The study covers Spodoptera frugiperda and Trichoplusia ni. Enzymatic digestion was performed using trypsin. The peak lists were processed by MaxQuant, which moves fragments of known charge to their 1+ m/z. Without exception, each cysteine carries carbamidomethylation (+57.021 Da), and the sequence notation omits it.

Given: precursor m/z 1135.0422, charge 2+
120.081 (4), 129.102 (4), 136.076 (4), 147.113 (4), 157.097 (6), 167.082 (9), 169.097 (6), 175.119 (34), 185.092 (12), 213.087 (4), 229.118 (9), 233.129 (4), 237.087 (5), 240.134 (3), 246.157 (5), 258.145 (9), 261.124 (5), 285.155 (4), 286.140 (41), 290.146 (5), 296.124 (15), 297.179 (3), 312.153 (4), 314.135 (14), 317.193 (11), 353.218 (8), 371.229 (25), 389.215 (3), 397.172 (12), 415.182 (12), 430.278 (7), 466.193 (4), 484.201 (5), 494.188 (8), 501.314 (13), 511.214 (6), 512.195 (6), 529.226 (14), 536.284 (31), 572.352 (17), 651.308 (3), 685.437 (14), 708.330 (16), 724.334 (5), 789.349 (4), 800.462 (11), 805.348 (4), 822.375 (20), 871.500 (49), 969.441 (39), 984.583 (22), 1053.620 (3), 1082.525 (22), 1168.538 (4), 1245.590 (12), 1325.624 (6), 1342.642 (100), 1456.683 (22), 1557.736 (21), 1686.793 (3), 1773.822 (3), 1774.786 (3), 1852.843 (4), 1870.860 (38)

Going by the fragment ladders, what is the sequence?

Precursor: m/z 1135.0422; charge: 2+; neutral mass: 2268.070 Da.

The y ions, taken from the C-terminus, build up from water plus a proton (19.018):
y1 175.119: +156.101 = R
y2 290.146: +115.027 = D
y3 389.215: +99.069 = V
y4 536.284: +147.069 = F
y5 651.308: +115.024 = D
y6 708.330: +57.022 = G
y7 822.375: +114.045 = N
y8 969.441: +147.066 = F
y9 1082.525: +113.084 = L/I
y10 1245.590: +163.065 = Y
y11 1342.642: +97.052 = P
y12 1456.683: +114.041 = N
y13 1557.736: +101.053 = T
y15 1773.822: +216.086 = a gap that could be D + T, or E + S
y16 1870.860: +97.038 = P
From the end of the y ladder to the whole peptide (MH+): 398.22 = a gap, not read here

Starting from a proton (1.007), the b series reads from the N-terminus:
b2 229.118: +228.111 = a gap that could be D + L/I, or E + V, or M + P
b3 286.140: +57.022 = G

From b 286.140, y 1870.860 and the neutral mass: 113.08 = L/I

Partial sequence: <gap 228.111>GLP<gap 216.086>TNPYLFNGDFVDR. I and L are not distinguished.

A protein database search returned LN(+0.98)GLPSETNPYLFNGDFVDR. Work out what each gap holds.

228.111: LN(+0.98), 228.111 by calculation
216.086: SE, 216.075 by calculation
Total: 2268.070 Da calculated, 2268.070 Da from the precursor.

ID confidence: confident
Peaks accounted for: 120.081 Imm-F | 136.076 Imm-Y | 157.097 PS-CO internal | 167.082 PS-H2O internal | 175.119 y1 | 185.092 PS internal | 229.118 b2 | 233.129 PY-CO internal | 258.145 a3 | 261.124 PY internal | 286.140 b3 | 290.146 y2 | 296.124 PSE-H2O internal | 314.135 PSE internal | 389.215 y3 | 415.182 PSET internal | 529.226 PSETN internal | 536.284 y4 | 651.308 y5 | 708.330 y6 | 805.348 y7-NH3 | 822.375 y7 | 969.441 y8 | 1082.525 y9 | 1245.590 y10 | 1325.624 y11-NH3 | 1342.642 y11 | 1456.683 y12 | 1557.736 y13 | 1773.822 y15 | 1852.843 y16-H2O | 1870.860 y16